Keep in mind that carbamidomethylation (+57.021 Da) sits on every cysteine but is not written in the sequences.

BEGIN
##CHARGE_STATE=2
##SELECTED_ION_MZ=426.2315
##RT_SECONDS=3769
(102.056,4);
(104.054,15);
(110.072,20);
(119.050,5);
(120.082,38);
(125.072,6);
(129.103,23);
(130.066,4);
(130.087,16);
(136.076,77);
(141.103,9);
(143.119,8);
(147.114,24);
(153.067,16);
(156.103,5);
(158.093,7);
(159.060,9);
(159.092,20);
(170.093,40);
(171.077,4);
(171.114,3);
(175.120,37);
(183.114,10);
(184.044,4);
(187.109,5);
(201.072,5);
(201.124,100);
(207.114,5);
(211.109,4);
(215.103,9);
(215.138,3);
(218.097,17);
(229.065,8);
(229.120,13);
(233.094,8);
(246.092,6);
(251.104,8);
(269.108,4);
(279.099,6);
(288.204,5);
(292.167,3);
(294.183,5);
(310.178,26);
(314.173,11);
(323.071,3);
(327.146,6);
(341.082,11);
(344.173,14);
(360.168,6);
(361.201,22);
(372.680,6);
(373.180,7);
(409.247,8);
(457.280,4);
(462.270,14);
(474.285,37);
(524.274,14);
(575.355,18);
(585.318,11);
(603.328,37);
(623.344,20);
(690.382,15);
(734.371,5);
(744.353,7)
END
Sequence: DLVDVYK (firm)
PTMs: none
Molecular formula: C39H62N8O13
Precursor mass error: +5.6 ppm
Backbone bonds with an ion: 5 of 6
Organism: Candida albicans
Order not shown by the fragments: D1-L2
Peaks accounted for:
y1-18: 129.103
y1-17: 130.087
immonium Y: 136.076
y1: 147.114
a2: 201.124
b2-18: 211.109
b2: 229.120
y2-18: 292.167
y2: 310.178
int(VDV): 314.173
y3: 409.247
y4: 524.274
y5: 623.344

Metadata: Origin (species): Candida albicans. Sample conditions: material: isolated mitochondria; extract: FASP trypsin digest. The digest was prepared with trypsin. Spectra were recorded on LTQ Orbitrap Elite using HCD fragmentation.